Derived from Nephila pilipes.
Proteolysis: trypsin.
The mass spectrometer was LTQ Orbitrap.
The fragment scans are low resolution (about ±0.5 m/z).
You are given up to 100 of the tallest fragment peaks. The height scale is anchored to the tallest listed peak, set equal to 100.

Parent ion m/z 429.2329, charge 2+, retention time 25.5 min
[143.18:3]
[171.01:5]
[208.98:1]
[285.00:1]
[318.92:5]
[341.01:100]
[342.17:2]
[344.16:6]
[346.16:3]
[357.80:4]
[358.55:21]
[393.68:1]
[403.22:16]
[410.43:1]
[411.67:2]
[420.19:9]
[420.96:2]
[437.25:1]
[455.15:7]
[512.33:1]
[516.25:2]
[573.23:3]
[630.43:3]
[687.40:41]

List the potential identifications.
1. AVGGGLGGNR	0.99

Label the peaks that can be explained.
143.18: a_2 | 171.01: b_2 | 344.16: y_8(2+) | 346.16: y_3 | 403.22: y_4 | 420.19: precursor-H2O(2+) | 437.25: b_6-H2O | 455.15: b_6 | 512.33: b_7 | 516.25: y_5 | 573.23: y_6 | 630.43: y_7 | 687.40: y_8

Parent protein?
Uncharacterized protein (NPIL_72661, A0A8X6MMH5), residues 730 to 739.

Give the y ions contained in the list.
y3, y4, y5, y6, y7 and y8.

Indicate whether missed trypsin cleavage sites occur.
None were missed.